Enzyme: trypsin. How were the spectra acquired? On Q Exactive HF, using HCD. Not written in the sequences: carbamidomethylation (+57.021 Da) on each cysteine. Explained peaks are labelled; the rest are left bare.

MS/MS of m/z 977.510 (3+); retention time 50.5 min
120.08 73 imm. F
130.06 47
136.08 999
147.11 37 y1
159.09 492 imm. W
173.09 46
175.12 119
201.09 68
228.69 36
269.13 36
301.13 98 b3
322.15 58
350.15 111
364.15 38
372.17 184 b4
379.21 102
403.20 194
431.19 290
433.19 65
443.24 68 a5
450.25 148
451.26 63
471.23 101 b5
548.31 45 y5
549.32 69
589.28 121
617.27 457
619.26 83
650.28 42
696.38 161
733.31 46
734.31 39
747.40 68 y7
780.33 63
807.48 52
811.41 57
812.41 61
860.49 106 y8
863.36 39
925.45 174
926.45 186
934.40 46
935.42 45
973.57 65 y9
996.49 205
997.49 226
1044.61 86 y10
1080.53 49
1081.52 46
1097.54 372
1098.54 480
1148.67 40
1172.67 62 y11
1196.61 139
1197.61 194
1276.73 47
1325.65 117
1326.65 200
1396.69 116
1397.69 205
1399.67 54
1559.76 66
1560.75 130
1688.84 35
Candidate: GGWAVPAFNFNNLEQLQAIIQASSNLK [strong]
Formula: C133H204N36O39; Calculated monoisotopic mass: 2929.5086 Da; Explained intensity: 18%; Backbone bonds with an ion: 10 of 26; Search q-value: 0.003; Precursor neutral mass: 2929.508 Da